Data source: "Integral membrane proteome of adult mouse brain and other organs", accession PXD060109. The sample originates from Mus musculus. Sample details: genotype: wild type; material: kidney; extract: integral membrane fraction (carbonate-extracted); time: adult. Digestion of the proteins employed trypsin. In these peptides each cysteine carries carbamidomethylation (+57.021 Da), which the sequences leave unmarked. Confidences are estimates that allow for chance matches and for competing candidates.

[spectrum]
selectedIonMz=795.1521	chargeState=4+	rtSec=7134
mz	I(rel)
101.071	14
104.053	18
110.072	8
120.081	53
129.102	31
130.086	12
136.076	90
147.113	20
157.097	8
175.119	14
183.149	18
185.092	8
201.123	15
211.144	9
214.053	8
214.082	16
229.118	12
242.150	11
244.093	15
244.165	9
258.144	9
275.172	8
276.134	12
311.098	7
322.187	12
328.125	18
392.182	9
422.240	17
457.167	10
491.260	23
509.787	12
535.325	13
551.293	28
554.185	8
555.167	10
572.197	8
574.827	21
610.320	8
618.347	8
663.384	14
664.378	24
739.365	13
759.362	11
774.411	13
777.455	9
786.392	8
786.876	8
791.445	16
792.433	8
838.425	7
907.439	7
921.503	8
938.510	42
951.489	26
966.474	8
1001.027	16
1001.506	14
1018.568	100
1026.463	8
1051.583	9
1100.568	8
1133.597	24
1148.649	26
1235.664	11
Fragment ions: Q immonium at 101.071 | F immonium at 120.081 | y1-H2O at 129.102 | y1-NH3 at 130.086 | Y immonium at 136.076 | y1 at 147.113 | int PS-CO at 157.097 | int PI-CO at 183.149 | int PS at 185.092 | int VE-CO at 201.123 | int PI at 211.144 | int VE at 229.118 | int QL at 242.150 | int DGA at 244.093 | y2-NH3 at 258.144 | y2 at 275.172 | int FQ at 276.134 | y3 at 422.240 | b4 at 491.260 | y4 at 535.325 | y9^2 at 574.827 | int PPSTQV at 610.320 | y10^2 at 618.347 | y5 at 663.384 | y6-NH3 at 774.411 | y6 at 791.445 | b17^2 at 907.439 | y7 at 938.510 | y17-NH3^2 at 966.474 | b9 at 1001.506 | y8 at 1051.583 | b10 at 1100.568 | y9 at 1148.649
Shortlist: {"AKQYPPSTQVEVQNDGAESPIFQQLFQK": "99%"}
Modified residues: none; Formula: C142H217N37O46; Precursor error: +0.5 ppm; Explained intensity: 55%; Cleavages seen: 14 of 27; Taxon: Mus musculus; Neutral mass: 3176.579 Da; Order taken from the database: A1-Y4, P5-Q9, E11-A17